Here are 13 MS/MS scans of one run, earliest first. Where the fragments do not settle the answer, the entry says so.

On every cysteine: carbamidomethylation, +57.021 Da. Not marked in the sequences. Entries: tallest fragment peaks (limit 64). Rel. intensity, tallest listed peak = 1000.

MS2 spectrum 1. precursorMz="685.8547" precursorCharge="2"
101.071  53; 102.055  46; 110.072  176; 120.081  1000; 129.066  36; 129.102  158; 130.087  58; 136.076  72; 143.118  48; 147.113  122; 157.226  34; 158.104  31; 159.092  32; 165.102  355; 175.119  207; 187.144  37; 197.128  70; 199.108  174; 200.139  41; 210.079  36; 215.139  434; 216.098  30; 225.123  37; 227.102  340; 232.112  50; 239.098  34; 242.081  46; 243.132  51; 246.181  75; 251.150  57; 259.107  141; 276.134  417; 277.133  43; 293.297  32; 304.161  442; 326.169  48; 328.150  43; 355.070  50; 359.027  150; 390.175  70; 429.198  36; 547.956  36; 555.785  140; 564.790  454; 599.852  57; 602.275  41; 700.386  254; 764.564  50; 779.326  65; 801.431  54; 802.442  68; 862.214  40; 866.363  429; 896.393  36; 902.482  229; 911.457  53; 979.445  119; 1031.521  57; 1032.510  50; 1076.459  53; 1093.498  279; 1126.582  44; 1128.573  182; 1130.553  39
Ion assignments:
| m/z | ion |
|---|---|
| 147.113 | y1 |
| 246.181 | y2 |
| 700.386 | y6 |
| 801.431 | y7 |
| 902.482 | y8 |
| 1031.521 | y9 |
| 1128.573 | y10 |
| 564.790 | y10++ |
| 243.132 | b2 |
| 129.102 | y1-H2O |
| 130.087 | y1-NH3 |
| 555.785 | y10-H2O++ |
| 225.123 | b2-H2O |
| 102.055 | a1 |
| 215.139 | a2 |
| 326.169 | int(PVE) |
| 328.150 | int(PET) |
| 429.198 | int(PETT) |
First choice: EIPETTPVEEVK 0.99
Probable second peptide in the scan: FQNLSCSLDER/2 at m/z 684.81, with y1 175.119, b2 276.134, y2 304.161, b3 390.175, y6 779.326, y7 866.363, y8 979.445

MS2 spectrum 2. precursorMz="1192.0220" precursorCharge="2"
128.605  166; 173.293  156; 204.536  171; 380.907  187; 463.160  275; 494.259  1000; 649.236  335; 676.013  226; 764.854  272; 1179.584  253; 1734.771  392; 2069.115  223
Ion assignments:
| m/z | ion |
|---|---|
| 494.259 | y4 |
| 1179.584 | y11 |
| 463.160 | b5 |
| 649.236 | b6 |
First choice: SGSCAWPAEEEPSTEATVPSYK 0.60

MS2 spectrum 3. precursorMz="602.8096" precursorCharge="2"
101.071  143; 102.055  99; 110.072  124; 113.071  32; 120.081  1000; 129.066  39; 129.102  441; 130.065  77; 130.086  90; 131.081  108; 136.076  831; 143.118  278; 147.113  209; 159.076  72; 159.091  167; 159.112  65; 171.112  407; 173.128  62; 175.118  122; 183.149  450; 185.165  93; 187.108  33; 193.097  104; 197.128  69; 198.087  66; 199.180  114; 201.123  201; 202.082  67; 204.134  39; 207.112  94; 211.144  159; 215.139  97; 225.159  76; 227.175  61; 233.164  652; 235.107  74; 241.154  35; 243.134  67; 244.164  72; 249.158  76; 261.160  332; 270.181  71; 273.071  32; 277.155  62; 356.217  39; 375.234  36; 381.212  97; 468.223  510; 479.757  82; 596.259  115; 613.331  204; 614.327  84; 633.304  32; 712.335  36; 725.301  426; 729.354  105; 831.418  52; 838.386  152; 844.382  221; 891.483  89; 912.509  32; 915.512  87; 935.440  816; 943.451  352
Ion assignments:
| m/z | ion |
|---|---|
| 175.118 | y1 |
| 596.259 | y4 |
| 725.301 | y5 |
| 838.386 | y6 |
| 935.440 | y7 |
| 468.223 | y7++ |
| 171.112 | b2 |
| 270.181 | b3 |
| 143.118 | a2 |
| 102.055 | immonium E |
| 120.081 | immonium F |
First choice: GLVPIECFNR 0.99

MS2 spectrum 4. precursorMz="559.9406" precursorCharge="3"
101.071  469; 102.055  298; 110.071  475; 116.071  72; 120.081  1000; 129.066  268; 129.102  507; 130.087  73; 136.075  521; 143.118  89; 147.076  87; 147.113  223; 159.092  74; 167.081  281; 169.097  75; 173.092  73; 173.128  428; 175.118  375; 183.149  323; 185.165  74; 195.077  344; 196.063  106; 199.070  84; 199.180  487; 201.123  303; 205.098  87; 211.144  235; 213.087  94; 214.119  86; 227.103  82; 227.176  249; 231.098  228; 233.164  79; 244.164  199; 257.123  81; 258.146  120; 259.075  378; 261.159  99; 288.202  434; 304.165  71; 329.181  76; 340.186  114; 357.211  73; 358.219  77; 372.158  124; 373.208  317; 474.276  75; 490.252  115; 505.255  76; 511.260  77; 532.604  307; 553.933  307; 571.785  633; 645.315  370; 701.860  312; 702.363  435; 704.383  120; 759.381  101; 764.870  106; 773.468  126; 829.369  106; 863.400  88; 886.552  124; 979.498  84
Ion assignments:
| m/z | ion |
|---|---|
| 175.118 | y1 |
| 979.498 | y8 |
| 490.252 | y8++ |
| 571.785 | y9++ |
| 645.315 | y10++ |
| 701.860 | y11++ |
| 863.400 | y7-NH3 |
| 259.075 | b2-NH3 |
| 372.158 | b3-NH3 |
| 101.071 | a1 |
| 553.933 | precursor-H2O+++ |
| 511.260 | int(FYVT) |
| 120.081 | immonium F |
| 136.075 | immonium Y |
| 702.363 | y11++ isotope |
First choice: QM(ox)LFYVTAFDRDR 0.90

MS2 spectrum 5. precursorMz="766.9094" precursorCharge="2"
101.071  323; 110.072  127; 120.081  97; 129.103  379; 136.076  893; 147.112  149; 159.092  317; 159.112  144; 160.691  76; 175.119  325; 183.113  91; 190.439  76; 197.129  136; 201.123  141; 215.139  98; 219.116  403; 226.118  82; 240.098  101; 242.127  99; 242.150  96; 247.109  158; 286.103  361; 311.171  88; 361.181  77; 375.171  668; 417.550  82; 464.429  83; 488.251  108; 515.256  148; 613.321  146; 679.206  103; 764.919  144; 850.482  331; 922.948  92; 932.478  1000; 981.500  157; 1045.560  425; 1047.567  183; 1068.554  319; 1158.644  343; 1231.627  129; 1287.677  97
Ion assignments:
| m/z | ion |
|---|---|
| 175.119 | y1 |
| 361.181 | y3 |
| 932.478 | y9 |
| 1045.560 | y10 |
| 1158.644 | y11 |
| 247.109 | b2 |
| 375.171 | b3 |
| 488.251 | b4 |
| 183.113 | b2-CH4SO |
| 311.171 | b3-CH4SO |
| 219.116 | a2 |
| 101.071 | immonium Q |
First choice: M(ox)VQLLGSNLSLGER 0.90

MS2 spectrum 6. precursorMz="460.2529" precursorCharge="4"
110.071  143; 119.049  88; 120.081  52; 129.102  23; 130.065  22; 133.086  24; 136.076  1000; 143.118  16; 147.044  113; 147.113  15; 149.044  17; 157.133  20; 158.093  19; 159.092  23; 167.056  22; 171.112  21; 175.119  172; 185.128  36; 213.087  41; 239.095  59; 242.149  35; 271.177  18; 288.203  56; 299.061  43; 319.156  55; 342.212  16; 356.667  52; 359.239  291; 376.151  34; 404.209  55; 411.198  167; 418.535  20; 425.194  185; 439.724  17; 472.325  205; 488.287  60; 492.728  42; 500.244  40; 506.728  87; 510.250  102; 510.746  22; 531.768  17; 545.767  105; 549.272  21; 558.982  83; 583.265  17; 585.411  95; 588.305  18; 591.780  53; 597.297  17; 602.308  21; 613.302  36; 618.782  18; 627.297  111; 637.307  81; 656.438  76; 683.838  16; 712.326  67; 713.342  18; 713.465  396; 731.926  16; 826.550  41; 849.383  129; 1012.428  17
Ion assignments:
| m/z | ion |
|---|---|
| 175.119 | y1 |
| 288.203 | y2 |
| 359.239 | y3 |
| 472.325 | y4 |
| 585.411 | y5 |
| 656.438 | y6 |
| 713.465 | y7 |
| 826.550 | y8 |
| 731.926 | y13++ |
| 488.287 | y13+++ |
| 558.982 | y15+++ |
| 376.151 | b3 |
| 506.728 | b8++ |
| 591.780 | b10++ |
| 627.297 | b11++ |
| 418.535 | b11+++ |
| 683.838 | b12++ |
| 158.093 | y1-NH3 |
| 271.177 | y2-NH3 |
| 342.212 | y3-NH3 |
| 583.265 | b10-NH3++ |
| 618.782 | b11-NH3++ |
| 143.118 | int(IG-CO) |
| 157.133 | int(AL-CO) |
| 171.112 | int(IG) |
| 185.128 | int(AL) |
| 213.087 | int(PD) |
| 242.149 | int(IGA) |
| 500.244 | int(DIRD) |
| 597.297 | int(PDIRD) |
| 712.326 | int(PDIRDD) |
| 110.071 | immonium H |
| 136.076 | immonium Y |
First choice: YPDIRDDHIGALLALR 0.99

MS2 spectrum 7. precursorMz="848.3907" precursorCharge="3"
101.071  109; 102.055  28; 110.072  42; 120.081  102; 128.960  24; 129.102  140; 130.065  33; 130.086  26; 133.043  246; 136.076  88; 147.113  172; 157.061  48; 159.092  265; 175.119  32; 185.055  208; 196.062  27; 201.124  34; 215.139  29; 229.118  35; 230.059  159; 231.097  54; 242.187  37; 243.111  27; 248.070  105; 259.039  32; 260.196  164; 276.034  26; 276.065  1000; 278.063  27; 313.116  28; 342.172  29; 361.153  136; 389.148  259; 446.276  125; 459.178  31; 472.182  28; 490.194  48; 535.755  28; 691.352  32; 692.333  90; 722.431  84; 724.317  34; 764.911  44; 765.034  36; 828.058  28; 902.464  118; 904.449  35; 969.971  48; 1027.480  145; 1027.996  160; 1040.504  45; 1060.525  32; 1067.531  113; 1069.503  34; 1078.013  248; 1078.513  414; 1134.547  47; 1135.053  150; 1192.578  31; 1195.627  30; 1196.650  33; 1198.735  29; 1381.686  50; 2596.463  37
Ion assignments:
| m/z | ion |
|---|---|
| 147.113 | y1 |
| 260.196 | y2 |
| 446.276 | y3 |
| 722.431 | y5 |
| 1067.531 | y8 |
| 1195.627 | y9 |
| 1381.686 | y11 |
| 691.352 | y11++ |
| 969.971 | y16++ |
| 1027.480 | y17++ |
| 1078.013 | y18++ |
| 1134.547 | y19++ |
| 276.065 | b2 |
| 389.148 | b3 |
| 490.194 | b4 |
| 129.102 | y1-H2O |
| 130.086 | y1-NH3 |
| 242.187 | y2-H2O |
| 904.449 | y15-NH3++ |
| 1069.503 | y18-NH3++ |
| 472.182 | b4-H2O |
| 133.043 | a1 |
| 248.070 | a2 |
| 361.153 | a3 |
| 201.124 | int(DI-CO) |
| 215.139 | int(IT) |
| 229.118 | int(DI) |
| 231.097 | int(TE) |
| 101.071 | immonium Q |
| 102.055 | immonium E |
| 136.076 | immonium Y |
| 159.092 | immonium W |
| 1078.513 | y18++ isotope |
First choice: CDITDNQSEVADKTEDYLWLK 0.99

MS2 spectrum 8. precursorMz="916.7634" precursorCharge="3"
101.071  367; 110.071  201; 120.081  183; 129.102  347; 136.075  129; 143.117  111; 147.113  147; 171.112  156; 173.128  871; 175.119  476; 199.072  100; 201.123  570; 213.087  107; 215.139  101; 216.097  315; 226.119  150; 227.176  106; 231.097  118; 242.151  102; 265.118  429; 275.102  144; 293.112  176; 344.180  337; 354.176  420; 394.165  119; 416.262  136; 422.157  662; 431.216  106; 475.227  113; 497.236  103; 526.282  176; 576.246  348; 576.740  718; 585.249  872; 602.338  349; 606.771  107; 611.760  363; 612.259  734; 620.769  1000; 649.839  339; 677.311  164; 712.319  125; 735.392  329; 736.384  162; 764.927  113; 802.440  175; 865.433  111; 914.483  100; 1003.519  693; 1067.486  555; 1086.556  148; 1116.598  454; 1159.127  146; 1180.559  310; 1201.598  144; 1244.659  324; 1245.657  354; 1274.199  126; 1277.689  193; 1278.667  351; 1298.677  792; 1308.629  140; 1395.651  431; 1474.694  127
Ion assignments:
| m/z | ion |
|---|---|
| 147.113 | y1 |
| 736.384 | y6 |
| 865.433 | y7 |
| 1067.486 | y9 |
| 1180.559 | y10 |
| 1308.629 | y11 |
| 1395.651 | y12 |
| 585.249 | b10++ |
| 620.769 | b11++ |
| 677.311 | b12++ |
| 129.102 | y1-H2O |
| 275.102 | b2-NH3 |
| 576.246 | b10-H2O++ |
| 576.740 | b10-NH3++ |
| 611.760 | b11-H2O++ |
| 612.259 | b11-NH3++ |
| 712.319 | b13-NH3++ |
| 101.071 | a1 |
| 110.071 | immonium H |
| 136.075 | immonium Y |
First choice: QYSHHSSVQDAISQLDSELM(ox)DITK 0.90

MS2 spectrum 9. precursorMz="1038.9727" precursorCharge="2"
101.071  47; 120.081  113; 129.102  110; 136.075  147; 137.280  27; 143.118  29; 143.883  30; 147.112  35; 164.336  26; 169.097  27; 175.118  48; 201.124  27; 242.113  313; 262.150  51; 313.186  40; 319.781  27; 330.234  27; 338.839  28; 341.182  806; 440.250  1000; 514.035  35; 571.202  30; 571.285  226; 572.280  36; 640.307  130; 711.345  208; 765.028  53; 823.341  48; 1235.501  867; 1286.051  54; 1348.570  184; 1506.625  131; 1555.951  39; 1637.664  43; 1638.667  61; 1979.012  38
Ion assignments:
| m/z | ion |
|---|---|
| 175.118 | y1 |
| 262.150 | y2 |
| 823.341 | y7 |
| 1235.501 | y11 |
| 1348.570 | y12 |
| 242.113 | b2 |
| 341.182 | b3 |
| 440.250 | b4 |
| 571.285 | b5 |
| 640.307 | b6-H2O |
| 711.345 | b7-H2O |
| 313.186 | a3 |
| 169.097 | int(PA) |
| 101.071 | immonium Q |
First choice: (ac)-AQVVMSALPAEDEESSESR 0.99

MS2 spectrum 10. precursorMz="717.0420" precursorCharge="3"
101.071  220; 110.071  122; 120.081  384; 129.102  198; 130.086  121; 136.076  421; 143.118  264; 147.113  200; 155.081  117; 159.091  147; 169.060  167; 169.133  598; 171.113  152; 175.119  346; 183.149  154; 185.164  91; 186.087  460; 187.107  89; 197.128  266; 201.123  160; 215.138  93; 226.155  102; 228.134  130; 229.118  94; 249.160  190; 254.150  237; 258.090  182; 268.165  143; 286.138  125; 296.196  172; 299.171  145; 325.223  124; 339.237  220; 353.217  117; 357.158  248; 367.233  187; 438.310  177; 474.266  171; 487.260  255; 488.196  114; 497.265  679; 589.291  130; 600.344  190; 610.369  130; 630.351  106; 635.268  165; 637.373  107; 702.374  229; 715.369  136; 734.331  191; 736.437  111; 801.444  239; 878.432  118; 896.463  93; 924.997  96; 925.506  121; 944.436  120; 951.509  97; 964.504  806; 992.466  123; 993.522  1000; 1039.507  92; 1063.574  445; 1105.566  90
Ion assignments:
| m/z | ion |
|---|---|
| 147.113 | y1 |
| 637.373 | y5 |
| 736.437 | y6 |
| 896.463 | y7 |
| 993.522 | y8 |
| 497.265 | y8++ |
| 186.087 | b2 |
| 299.171 | b3 |
| 944.436 | b10 |
| 129.102 | y1-H2O |
| 130.086 | y1-NH3 |
| 169.060 | b2-NH3 |
| 1039.507 | b11-H2O |
| 357.158 | int(VPC) |
| 367.233 | int(GLVP) |
| 488.196 | int(PCVM) |
| 635.268 | int(PCVMF) |
| 734.331 | int(PCVMFV) |
| 101.071 | immonium Q |
| 120.081 | immonium F |
First choice: GQLGSTQSQGLVPCVMFVLK 0.90

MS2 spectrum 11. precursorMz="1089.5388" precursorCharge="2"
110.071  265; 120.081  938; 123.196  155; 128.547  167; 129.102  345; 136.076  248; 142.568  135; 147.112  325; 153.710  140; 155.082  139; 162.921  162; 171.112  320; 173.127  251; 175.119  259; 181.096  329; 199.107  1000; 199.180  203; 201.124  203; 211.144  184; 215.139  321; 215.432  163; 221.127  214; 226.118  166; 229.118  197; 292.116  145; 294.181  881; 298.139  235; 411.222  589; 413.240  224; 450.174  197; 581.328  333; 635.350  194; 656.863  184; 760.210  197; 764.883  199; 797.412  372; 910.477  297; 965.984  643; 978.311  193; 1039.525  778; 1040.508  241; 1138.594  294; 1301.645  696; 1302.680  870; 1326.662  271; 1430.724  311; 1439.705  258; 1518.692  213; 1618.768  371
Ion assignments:
| m/z | ion |
|---|---|
| 147.112 | y1 |
| 411.222 | y3 |
| 581.328 | y5 |
| 797.412 | y7 |
| 910.477 | y8 |
| 1039.525 | y9 |
| 1138.594 | y10 |
| 1301.645 | y11 |
| 1430.724 | y12 |
| 1618.768 | y14 |
| 1040.508 | b9 |
| 129.102 | y1-H2O |
| 221.127 | a2 |
| 413.240 | int(TPTL) |
| 120.081 | immonium F |
| 136.076 | immonium Y |
First choice: FTPTLTSEYVELTDGLYTK 0.90

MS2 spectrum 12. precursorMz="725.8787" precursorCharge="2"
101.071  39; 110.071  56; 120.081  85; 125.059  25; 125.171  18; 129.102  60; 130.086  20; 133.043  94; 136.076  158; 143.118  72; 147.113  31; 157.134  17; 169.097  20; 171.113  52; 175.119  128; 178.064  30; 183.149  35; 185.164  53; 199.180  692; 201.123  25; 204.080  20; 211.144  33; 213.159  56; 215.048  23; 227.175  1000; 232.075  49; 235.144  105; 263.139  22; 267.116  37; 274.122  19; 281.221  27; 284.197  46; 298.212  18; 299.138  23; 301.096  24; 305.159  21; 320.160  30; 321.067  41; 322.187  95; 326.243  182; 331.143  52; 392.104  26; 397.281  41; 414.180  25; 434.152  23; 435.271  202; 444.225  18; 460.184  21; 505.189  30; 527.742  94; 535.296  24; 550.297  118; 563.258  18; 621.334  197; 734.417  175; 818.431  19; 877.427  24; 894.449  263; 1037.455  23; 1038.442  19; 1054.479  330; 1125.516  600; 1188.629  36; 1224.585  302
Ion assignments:
| m/z | ion |
|---|---|
| 175.119 | y1 |
| 322.187 | y2 |
| 435.271 | y3 |
| 550.297 | y4 |
| 621.334 | y5 |
| 734.417 | y6 |
| 894.449 | y7 |
| 1054.479 | y8 |
| 527.742 | y8++ |
| 1125.516 | y9 |
| 563.258 | y9++ |
| 1224.585 | y10 |
| 227.175 | b2 |
| 326.243 | b3 |
| 397.281 | b4 |
| 305.159 | y2-NH3 |
| 877.427 | y7-NH3 |
| 1037.455 | y8-NH3 |
| 199.180 | a2 |
| 143.118 | int(VA-CO) |
| 171.113 | int(VA) |
| 185.164 | int(LV-CO) |
| 204.080 | int(AC-CO) |
| 213.159 | int(LV) |
| 232.075 | int(AC) |
| 274.122 | int(CL) |
| 284.197 | int(LVA) |
| 321.067 | int(CC) |
| 331.143 | int(VAC) |
| 392.104 | int(ACC) |
| 434.152 | int(CCL) |
| 444.225 | int(LVAC) |
| 460.184 | int(CLAD) |
| 505.189 | int(ACCL) |
| 120.081 | immonium F |
| 133.043 | immonium C(cam) |
First choice: LLVACCLADIFR 0.99

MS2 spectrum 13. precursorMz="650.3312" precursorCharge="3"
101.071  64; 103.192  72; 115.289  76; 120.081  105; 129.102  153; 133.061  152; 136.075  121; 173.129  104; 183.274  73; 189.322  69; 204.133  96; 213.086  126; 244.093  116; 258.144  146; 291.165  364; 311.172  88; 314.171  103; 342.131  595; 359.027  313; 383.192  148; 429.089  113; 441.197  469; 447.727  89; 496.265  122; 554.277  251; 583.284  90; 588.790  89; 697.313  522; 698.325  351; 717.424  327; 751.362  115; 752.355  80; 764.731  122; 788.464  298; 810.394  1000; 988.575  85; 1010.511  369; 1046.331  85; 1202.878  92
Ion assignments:
| m/z | ion |
|---|---|
| 204.133 | y2 |
| 291.165 | y3 |
| 697.313 | y6 |
| 810.394 | y7 |
| 1010.511 | y9 |
| 258.144 | b3 |
| 698.325 | b7 |
| 129.102 | y1-H2O |
| 342.131 | int(PDE) |
| 383.192 | int(GIPD) |
| 441.197 | int(PDEV) |
| 554.277 | int(PDEVL) |
| 101.071 | immonium Q |
| 136.075 | immonium Y |
First choice: SGIPDEVLQSILDQYSGK 0.90

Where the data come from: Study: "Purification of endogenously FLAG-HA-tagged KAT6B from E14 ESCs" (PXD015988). The sample derives from Mus musculus. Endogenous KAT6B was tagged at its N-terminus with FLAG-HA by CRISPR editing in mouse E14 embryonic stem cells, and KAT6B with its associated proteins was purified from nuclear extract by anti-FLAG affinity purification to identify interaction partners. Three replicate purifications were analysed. Experimental condition: strain: E14 embryonic stem cells; material: nuclear extract; genotype: endogenous N-terminal FLAG-HA-tagged Kat6b; treatment: FLAG affinity purification, bait KAT6B; extract: anti-FLAG pull-down eluate, in-gel trypsin digest. Proteins were subjected to digestion with trypsin. The peptide ions were fragmented by HCD; the mass spectrometer was Orbitrap Fusion Lumos.